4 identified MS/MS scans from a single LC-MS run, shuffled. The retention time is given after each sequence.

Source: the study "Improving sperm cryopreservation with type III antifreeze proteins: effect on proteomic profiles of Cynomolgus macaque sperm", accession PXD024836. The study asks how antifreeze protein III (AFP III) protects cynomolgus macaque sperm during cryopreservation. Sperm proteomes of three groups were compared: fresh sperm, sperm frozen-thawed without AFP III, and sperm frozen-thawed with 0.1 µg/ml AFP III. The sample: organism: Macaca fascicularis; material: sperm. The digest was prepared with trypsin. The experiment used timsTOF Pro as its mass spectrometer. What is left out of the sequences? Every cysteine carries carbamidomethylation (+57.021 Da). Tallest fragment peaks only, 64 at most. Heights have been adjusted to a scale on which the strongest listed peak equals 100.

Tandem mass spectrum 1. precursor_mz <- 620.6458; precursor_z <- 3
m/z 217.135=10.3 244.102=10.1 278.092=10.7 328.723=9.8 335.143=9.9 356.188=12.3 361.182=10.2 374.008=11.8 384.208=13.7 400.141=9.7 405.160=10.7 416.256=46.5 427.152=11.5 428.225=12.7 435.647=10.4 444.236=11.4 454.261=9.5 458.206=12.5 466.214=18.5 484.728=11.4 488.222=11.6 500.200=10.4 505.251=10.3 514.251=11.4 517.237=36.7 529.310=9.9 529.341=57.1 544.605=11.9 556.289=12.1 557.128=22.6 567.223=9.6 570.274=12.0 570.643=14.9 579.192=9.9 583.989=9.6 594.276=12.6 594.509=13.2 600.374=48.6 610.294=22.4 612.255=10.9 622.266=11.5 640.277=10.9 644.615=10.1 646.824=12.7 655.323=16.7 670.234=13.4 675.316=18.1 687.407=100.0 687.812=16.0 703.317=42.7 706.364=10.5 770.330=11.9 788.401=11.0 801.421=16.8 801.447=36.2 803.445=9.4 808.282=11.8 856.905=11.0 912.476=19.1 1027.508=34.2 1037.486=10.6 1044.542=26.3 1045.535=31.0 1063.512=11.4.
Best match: MGSLQWIDQNSALLQR
Probability: 0.99
Explained peaks: 687.407 -> y6; 529.341 -> y4; 600.374 -> y5; 416.256 -> y3; 703.317 -> b6; 517.237 -> b5; 801.447 -> y7; 1027.508 -> y9-NH3; 1044.542 -> y9; 912.476 -> y8-NH3; 675.316 -> a6; 428.225 -> int LQW; 514.251 -> y9-NH3²⁺
Retention time: 58.2 min

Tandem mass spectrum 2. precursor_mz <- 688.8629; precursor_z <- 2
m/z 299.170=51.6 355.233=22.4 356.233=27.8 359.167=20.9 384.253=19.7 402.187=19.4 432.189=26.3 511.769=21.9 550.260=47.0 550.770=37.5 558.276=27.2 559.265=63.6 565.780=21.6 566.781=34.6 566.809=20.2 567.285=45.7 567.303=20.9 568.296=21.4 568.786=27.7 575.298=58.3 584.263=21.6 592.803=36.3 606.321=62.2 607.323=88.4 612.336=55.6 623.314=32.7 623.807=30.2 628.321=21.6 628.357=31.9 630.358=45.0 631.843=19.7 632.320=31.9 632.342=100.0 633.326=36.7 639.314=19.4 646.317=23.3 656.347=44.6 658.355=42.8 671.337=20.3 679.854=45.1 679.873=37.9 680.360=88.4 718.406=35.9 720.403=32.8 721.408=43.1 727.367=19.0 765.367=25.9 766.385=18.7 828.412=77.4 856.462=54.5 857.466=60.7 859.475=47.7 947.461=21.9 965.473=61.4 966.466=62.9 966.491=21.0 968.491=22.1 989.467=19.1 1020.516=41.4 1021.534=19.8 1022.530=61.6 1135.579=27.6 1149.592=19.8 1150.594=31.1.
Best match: IQGIHTDHNTLK
Probability: 0.99
Explained peaks: 632.342 -> b6-H2O; 828.412 -> y7; 559.265 -> b10²⁺; 965.473 -> y8; 612.336 -> y5; 299.170 -> b3; 550.260 -> b10-H2O²⁺; 679.854 -> parent-H2O²⁺; 633.326 -> b6-NH3; 623.314 -> y11-H2O²⁺; 632.320 -> y11²⁺; 623.807 -> y11-NH3²⁺; 1135.579 -> y10; 947.461 -> y8-H2O; 568.296 -> y10²⁺; 727.367 -> y6
Retention time: 12.5 min

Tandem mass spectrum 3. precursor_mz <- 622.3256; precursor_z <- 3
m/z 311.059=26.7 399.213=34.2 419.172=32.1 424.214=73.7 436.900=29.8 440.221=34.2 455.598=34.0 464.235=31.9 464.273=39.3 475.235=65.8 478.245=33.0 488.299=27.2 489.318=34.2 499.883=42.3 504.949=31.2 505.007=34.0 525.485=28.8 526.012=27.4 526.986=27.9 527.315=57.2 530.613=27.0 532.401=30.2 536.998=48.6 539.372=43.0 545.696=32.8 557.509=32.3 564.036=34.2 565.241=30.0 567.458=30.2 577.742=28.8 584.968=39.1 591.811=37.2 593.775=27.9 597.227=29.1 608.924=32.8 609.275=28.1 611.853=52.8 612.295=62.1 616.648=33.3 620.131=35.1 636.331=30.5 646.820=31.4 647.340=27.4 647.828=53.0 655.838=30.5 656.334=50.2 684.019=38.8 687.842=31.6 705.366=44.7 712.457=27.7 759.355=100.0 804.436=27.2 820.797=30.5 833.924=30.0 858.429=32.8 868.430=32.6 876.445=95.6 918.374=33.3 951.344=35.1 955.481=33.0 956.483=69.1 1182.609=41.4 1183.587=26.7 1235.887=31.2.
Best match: ISGPTVQGGLPVFHWNR
Probability: 0.99
Explained peaks: 759.355 -> y5; 876.445 -> y16²⁺; 475.235 -> y3; 612.295 -> y4; 705.366 -> y12²⁺; 1182.609 -> y10; 591.811 -> y10²⁺; 616.648 -> parent-NH3³⁺; 478.245 -> y7²⁺; 955.481 -> y7; 858.429 -> y6; 655.838 -> y11²⁺
Retention time: 51.7 min

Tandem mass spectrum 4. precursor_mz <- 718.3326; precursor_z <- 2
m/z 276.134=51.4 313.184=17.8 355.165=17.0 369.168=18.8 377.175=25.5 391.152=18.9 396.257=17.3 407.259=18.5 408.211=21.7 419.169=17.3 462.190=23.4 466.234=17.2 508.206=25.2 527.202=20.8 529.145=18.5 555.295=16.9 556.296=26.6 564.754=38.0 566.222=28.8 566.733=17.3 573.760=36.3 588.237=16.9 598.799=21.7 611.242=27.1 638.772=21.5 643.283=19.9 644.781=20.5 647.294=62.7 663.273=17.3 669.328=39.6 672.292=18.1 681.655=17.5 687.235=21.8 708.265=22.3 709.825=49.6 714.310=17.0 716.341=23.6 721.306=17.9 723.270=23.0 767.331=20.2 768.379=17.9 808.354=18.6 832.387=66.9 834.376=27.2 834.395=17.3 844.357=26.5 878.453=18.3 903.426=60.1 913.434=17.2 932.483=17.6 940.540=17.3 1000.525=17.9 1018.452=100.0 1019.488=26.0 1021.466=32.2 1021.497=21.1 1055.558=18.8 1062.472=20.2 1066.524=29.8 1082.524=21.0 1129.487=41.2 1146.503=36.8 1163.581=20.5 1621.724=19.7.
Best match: AAFQDAYNFFNK
Probability: 0.99
Explained peaks: 1018.452 -> y8; 832.387 -> y6; 647.294 -> y10²⁺; 903.426 -> y7; 709.825 -> parent-NH3²⁺; 1129.487 -> y9-NH3; 669.328 -> y5; 564.754 -> y9-H2O²⁺; 1146.503 -> y9; 573.760 -> y9²⁺; 462.190 -> int AFQD; 638.772 -> y10-NH3²⁺; 767.331 -> b7; 555.295 -> y4
Retention time: 51.5 min